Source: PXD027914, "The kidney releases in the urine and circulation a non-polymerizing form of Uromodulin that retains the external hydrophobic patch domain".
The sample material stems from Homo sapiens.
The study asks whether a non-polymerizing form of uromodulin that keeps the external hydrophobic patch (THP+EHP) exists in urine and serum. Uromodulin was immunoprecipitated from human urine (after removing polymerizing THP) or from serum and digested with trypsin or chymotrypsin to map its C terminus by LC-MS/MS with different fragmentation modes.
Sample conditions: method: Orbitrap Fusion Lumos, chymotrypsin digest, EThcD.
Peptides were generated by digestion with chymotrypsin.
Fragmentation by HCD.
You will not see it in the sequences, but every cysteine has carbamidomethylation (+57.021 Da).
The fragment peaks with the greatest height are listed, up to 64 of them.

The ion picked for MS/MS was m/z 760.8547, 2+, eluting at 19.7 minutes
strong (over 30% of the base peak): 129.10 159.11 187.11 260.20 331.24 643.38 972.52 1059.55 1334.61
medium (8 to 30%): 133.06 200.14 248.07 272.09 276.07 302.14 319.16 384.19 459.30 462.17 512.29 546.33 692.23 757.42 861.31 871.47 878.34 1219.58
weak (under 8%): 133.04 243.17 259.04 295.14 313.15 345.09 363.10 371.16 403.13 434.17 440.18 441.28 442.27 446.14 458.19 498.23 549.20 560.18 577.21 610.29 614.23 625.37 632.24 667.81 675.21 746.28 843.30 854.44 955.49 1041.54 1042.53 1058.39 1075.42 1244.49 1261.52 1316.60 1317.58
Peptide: SVDCSTNNPSQAKL (99%)
Modified residues: only the fixed ones
Molecular formula: C60H101N19O25S
Monoisotopic mass: 1519.6937 Da
Matched intensity: 85%
Bonds covered: 11 of 13
Source protein: Clusterin (CLU, P10909)
Location: 310-323
Organism: Homo sapiens
Peak annotations: 133.04 C(cam) immonium | 159.11 a2 | 187.11 b2 | 200.14 internal-AK | 243.17 y2-NH3 | 248.07 internal-CS | 260.20 y2 | 276.07 internal-DC | 295.14 internal-PSQ-H2O | 302.14 b3 | 313.15 internal-PSQ | 331.24 y3 | 345.09 internal-DCS-H2O | 363.10 internal-DCS | 384.19 internal-PSQA | 434.17 a4 | 441.28 y4-H2O | 442.27 y4-NH3 | 459.30 y4 | 462.17 b4 | 512.29 internal-PSQAK | 546.33 y5 | 549.20 b5 | 610.29 y11++ | 625.37 y6-H2O | 632.24 b6-H2O | 643.38 y6 | 667.81 y12++ | 746.28 b7-H2O | 757.42 y7 | 854.44 y8-NH3 | 861.31 b8-NH3 | 871.47 y8 | 878.34 b8 | 955.49 y9-NH3 | 972.52 y9 | 1041.54 y10-H2O | 1042.53 y10-NH3 | 1059.55 y10 | 1219.58 y11 | 1244.49 b12-NH3 | 1261.52 b12 | 1316.60 y12-H2O | 1317.58 y12-NH3 | 1334.61 y12